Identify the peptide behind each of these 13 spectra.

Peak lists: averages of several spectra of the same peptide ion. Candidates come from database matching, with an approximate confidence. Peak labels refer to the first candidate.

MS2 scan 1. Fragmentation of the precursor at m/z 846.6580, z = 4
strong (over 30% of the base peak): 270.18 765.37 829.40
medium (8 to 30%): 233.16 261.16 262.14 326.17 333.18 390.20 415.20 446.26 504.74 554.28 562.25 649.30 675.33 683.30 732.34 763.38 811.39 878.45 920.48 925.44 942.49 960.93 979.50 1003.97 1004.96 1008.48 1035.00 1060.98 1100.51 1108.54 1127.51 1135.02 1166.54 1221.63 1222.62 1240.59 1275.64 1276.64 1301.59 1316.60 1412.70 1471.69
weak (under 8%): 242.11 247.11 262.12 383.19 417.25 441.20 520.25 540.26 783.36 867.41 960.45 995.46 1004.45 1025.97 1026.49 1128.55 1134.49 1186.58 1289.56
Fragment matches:
- y2 +DK, 262.14
- y4 +AG, 390.20
- y6 +GD, 562.25
- y7 +L, 675.33
- y8 +G, 732.34
- y9 +P, 829.40
- y9++, 415.20
- y10 +I, 942.49
- y13 +GYI, 1275.64
- y14 +H, 1412.70
- y20++, 1035.00
- y9-H2O, 811.39
- y20-H2O++, 1025.97
- parent+++, 1128.55
- y13 13C, 1276.64
Likeliest peptide: [Biotin]-PDVELYTASIDQGLNEHGYIIPGLGDAGDK
Chance of being right: 0.90

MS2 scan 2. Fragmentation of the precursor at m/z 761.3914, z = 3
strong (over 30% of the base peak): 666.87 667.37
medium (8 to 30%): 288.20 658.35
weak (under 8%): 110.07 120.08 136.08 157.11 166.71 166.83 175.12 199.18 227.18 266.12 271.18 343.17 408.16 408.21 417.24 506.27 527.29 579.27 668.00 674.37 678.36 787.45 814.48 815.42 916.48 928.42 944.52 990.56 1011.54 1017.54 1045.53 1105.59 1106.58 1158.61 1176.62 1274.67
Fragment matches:
- y1 +R, 175.12
- y2 +L, 288.20
- y3 +E, 417.24
- y8, 990.56
- y9 +D, 1105.59
- y10 +A, 1176.62
- y11++ +R, 666.87
- y1-H2O, 157.11
- y2-NH3, 271.18
- y10-H2O, 1158.61
- y11-NH3++, 658.35
- int LL-CO, 199.18
- int LL, 227.18
- int RAD, 343.17
- immonium F, 120.08
- immonium Y, 136.08
- y11++ 13C, 667.37
Likeliest peptide: EYC[Carbamidomethyl]DLLRRADAIFIEELR
Chance of being right: 0.90

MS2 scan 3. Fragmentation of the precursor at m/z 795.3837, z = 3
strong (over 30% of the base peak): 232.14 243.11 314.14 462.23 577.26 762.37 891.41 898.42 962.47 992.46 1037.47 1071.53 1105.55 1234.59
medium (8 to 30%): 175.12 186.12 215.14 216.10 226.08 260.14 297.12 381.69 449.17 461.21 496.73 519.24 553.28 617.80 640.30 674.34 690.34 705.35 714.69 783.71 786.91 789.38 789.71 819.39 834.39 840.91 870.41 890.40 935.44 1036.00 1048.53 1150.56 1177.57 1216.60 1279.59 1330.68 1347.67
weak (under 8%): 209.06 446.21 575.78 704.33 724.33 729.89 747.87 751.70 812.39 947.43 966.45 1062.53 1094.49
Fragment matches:
- y1 +R, 175.12
- y2 +G, 232.14
- y4 +TE, 462.23
- y5 +D, 577.26
- y15++, 898.42
- y16++ +K, 962.47
- y17++ +F, 1036.00
- y18+++ +A, 714.69
- b2 +NQ, 243.11
- b3 +A, 314.14
- b4 +F, 461.21
- b2-NH3, 226.08
- b3-NH3, 297.12
- parent-H2O+++, 789.38
- parent-NH3+++, 789.71
- int IT, 215.14
- int EFIE, 519.24
Likeliest peptide: NQAFKNGEFIEITEK[Carboxymethyl]DTEGR
Chance of being right: 0.90

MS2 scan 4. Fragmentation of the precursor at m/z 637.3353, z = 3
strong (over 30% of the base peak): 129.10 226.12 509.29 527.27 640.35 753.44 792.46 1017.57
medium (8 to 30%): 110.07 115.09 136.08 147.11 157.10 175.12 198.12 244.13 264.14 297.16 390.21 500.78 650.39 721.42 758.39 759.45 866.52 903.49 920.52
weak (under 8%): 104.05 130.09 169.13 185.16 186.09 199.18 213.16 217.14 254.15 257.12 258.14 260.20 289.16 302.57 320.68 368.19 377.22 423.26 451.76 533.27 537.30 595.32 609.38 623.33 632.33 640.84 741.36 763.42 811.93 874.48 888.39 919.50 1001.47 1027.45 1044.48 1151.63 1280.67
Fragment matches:
- y1 +R, 175.12
- y2 +N, 289.16
- y3 +T, 390.21
- y4 +H, 527.27
- y4++, 264.14
- y5 +L, 640.35
- y5++, 320.68
- y6 +I, 753.44
- y6++, 377.22
- y7 +I, 866.52
- y10 +NGN, 1151.63
- y11 +E, 1280.67
- y11++, 640.84
- y14++ +DKV, 811.93
- b1 +[Carbamyl]-L, 157.10
- b9, 1044.48
- y5-NH3, 623.33
- y11-NH3++, 632.33
- b6-H2O, 741.36
- b9-NH3, 1027.45
- a1, 129.10
- immonium M, 104.05
- immonium H, 110.07
Likeliest peptide: [Carbamyl]-LMDKVENGNIILHTNR
Chance of being right: 0.99

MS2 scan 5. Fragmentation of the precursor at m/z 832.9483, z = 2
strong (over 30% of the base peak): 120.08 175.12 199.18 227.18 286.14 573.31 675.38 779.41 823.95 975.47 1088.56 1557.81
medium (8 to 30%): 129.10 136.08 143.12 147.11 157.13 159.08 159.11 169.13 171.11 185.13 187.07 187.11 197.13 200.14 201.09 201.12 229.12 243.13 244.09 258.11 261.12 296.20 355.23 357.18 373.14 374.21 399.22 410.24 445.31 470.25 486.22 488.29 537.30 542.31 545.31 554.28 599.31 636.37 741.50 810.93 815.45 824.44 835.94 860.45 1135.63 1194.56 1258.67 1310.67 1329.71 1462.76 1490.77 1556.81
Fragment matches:
- y1 +K, 147.11
- y11, 1310.67
- b2 +LI, 227.18
- b3 +Q, 355.23
- b8, 975.47
- b9 +I, 1088.56
- y1-H2O, 129.10
- y10-H2O++, 573.31
- b5-NH3, 542.31
- a2, 199.18
- parent-H2O++, 823.95
- parent-NH3++, 824.44
- immonium F, 120.08
Likeliest peptide: LIQFGWETITEAL[Oxidation]K
Chance of being right: 0.90

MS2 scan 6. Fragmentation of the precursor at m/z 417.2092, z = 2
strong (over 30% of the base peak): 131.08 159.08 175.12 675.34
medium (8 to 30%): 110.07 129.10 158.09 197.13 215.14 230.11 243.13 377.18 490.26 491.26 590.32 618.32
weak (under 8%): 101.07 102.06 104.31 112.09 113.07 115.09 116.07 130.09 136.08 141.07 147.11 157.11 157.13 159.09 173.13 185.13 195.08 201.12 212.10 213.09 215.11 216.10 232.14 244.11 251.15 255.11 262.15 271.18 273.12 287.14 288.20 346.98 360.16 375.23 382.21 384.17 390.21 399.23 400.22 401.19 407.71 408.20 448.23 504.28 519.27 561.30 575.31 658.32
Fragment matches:
- y1 +R, 175.12
- y3 +SD, 377.18
- y4 +L, 490.26
- y5 +A, 561.30
- y6 +G, 618.32
- y7 +G, 675.34
- b2 +SA, 159.08
- b3 +G, 216.10
- b4 +G, 273.12
- y1-H2O, 157.11
- y1-NH3, 158.09
- y7-NH3, 658.32
- b2-H2O, 141.07
- b4-H2O, 255.11
- a2, 131.08
- parent-H2O++, 408.20
- int AL-CO, 157.13
- int LS-CO, 173.13
- int AL, 185.13
- int LS, 201.12
- immonium R-NH3, 112.09
Likeliest peptide: SAGGALSDR
Chance of being right: 0.99

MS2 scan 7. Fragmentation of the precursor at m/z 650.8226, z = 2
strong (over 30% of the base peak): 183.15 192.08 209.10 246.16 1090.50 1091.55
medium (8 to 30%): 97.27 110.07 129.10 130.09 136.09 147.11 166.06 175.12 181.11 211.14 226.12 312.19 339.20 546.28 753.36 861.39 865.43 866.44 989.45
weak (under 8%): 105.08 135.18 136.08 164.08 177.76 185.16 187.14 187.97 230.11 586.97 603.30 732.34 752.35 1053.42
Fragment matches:
- y1 +R, 175.12
- y2 +A, 246.16
- y5 +LED, 603.30
- y6 +Q[Deamidated], 732.34
- y7 +E, 861.39
- y8 +Q, 989.45
- y9 +T, 1090.50
- b2 +PL, 211.14
- b3 +T, 312.19
- a2, 183.15
Likeliest peptide: PLTQEQ[Deamidated]LEDAR
Chance of being right: 0.99

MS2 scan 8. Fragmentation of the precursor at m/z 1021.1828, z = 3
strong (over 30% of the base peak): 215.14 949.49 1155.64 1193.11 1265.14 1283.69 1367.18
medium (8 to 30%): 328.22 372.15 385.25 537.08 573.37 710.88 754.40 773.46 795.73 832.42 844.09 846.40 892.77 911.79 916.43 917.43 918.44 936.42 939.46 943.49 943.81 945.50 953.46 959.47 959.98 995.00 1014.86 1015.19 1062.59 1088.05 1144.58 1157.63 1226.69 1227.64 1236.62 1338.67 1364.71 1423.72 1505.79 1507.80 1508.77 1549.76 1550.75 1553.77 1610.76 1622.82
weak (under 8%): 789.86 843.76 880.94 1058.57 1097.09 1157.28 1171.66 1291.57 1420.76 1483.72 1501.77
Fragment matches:
- y5, 573.37
- y7 +AE, 773.46
- y9 +GD, 945.50
- y11 +PL, 1155.64
- y12 +A, 1226.69
- y13 +G, 1283.69
- y14 +H, 1420.76
- y14++, 710.88
- y15 +S, 1507.80
- y15++, 754.40
- y16 +D, 1622.82
- y19++ +GTH, 959.47
- y20++ +A, 995.00
- y21++ +K[Carboxymethyl], 1088.05
- b2 +TI, 215.14
- b3 +I, 328.22
- b4 +G, 385.25
- b18++, 918.44
- parent-H2O+++, 1015.19
- y19++ 13C, 959.98
Likeliest peptide: TIIGFGSPNK[Carboxymethyl]AGTHDSHGAPLGDAEIALTR
Chance of being right: 0.99

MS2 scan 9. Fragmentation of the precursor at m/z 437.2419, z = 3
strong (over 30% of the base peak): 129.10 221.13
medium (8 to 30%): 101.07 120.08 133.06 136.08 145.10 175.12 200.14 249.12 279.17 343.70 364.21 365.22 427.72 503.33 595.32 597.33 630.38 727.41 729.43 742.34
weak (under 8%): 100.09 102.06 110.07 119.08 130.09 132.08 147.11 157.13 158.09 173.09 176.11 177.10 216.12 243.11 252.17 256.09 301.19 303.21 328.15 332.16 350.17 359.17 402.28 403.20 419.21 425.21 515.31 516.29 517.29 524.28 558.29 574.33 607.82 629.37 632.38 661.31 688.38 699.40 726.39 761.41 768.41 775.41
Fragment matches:
- y1 +R, 175.12
- y2 +K, 303.21
- y3 +V, 402.28
- y4 +T, 503.33
- y4++, 252.17
- y5 +E, 632.38
- y6 +P, 729.43
- y6++, 365.22
- b2 +TF, 249.12
- b3 +T, 350.17
- y1-NH3, 158.09
- b3-H2O, 332.16
- b4-H2O, 403.20
- a2, 221.13
- int PET, 328.15
- immonium E, 102.06
- immonium F, 120.08
Likeliest peptide: TFTAK[Dioxidation]PETVKR
Chance of being right: 0.99

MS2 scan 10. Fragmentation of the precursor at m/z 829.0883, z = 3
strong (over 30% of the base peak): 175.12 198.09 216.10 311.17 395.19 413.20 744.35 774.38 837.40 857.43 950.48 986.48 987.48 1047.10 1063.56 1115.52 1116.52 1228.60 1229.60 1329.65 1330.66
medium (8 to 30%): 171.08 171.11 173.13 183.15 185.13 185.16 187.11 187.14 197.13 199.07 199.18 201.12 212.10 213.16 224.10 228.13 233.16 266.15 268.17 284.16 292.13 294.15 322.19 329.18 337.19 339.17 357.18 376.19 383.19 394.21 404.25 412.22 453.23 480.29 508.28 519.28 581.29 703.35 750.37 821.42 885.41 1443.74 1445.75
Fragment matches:
- y1 +R, 175.12
- y2 +F, 322.19
- y3 +M, 453.23
- y4 +Q, 581.29
- y5 +Y, 744.35
- y6 +L, 857.43
- y7 +E, 986.48
- y8 +E, 1115.52
- y9 +L, 1228.60
- y10 +T, 1329.65
- int QSL-H2O, 311.17
- int QSL, 329.18
- y7 13C, 987.48
- y8 13C, 1116.52
- y9 13C, 1229.60
- y10 13C, 1330.66
Likeliest peptide: AAQTTQARQSLTLEELYQMFR
Chance of being right: 0.99

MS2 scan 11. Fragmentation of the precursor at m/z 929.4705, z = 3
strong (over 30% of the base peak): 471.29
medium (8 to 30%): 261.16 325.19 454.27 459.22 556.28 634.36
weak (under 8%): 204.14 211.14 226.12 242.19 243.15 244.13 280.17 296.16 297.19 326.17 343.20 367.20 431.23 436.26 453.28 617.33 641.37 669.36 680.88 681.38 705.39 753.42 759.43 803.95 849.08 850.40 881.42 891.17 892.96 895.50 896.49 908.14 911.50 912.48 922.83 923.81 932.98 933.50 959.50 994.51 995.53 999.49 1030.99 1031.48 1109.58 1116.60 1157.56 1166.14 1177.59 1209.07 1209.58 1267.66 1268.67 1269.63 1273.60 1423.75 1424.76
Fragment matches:
- y6++, 367.20
- y8 +PE, 959.50
- y14++, 850.40
- y17++ +DFV, 1030.99
- y20++ +ENI, 1209.07
- y21+++ +K, 849.08
- b2 +LK, 242.19
- y8-CH4SO, 895.50
- b10-NH3++, 617.33
- parent-CH4SO+++, 908.14
- parent-NH3+++, 923.81
- y8-CH4SO 13C, 896.49
- y17++ 13C, 1031.48
- y20++ 13C, 1209.58
Likeliest peptide: LKKENIDFVYYGGYHPEM[Oxidation]GQILR
Chance of being right: 0.90

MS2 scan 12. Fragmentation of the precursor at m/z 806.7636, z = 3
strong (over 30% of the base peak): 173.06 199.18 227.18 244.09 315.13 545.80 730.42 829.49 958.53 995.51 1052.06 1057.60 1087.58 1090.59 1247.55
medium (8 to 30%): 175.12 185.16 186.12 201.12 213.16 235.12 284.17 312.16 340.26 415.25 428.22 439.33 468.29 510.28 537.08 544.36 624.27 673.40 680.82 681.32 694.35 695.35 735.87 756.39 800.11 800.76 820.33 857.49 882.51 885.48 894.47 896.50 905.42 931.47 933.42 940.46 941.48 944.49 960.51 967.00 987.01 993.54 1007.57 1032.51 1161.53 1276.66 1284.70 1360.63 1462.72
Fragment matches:
- y2 +HK, 284.17
- y4 +AL, 468.29
- y9, 993.54
- y10 +P, 1090.59
- y10++, 545.80
- y12 +GE, 1276.66
- y14 +GE, 1462.72
- b2 +LL, 227.18
- b3 +I, 340.26
- b4 +V, 439.33
- y13-H2O++, 694.35
- a2, 199.18
- parent-H2O+++, 800.76
- int GEG, 244.09
Likeliest peptide: LLIVVTSTQ[Deamidated]GEGEPPEEAVALHK
Chance of being right: 0.90

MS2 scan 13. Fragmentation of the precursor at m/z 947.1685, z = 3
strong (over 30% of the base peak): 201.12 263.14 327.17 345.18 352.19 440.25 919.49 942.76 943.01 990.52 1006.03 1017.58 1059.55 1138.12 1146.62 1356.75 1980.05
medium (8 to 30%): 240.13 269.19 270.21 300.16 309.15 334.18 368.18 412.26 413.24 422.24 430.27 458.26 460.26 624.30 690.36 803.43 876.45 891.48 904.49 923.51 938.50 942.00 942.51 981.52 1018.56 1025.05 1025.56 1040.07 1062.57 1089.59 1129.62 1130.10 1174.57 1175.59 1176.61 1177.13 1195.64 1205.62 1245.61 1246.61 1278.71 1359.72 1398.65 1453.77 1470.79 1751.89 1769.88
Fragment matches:
- y3 +WVR, 460.26
- y5 +TE, 690.36
- y6 +L, 803.43
- y7 +T, 904.49
- y8 +L, 1017.58
- y9 +E, 1146.62
- y11 +PI, 1356.75
- y12 +N, 1470.79
- b2 +SL, 201.12
- b4 +GS, 345.18
- b5 +L, 458.26
- y12-NH3, 1453.77
- b3-H2O, 240.13
- b4-H2O, 327.17
- b5-H2O, 440.25
- a5, 430.27
Likeliest peptide: SLGSLPVVPLS[Carbamyl]M[Oxidation]ENPIELTLTEWVR
Chance of being right: 0.90

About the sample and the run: The material is from Escherichia coli. Fragmentation used: HCD.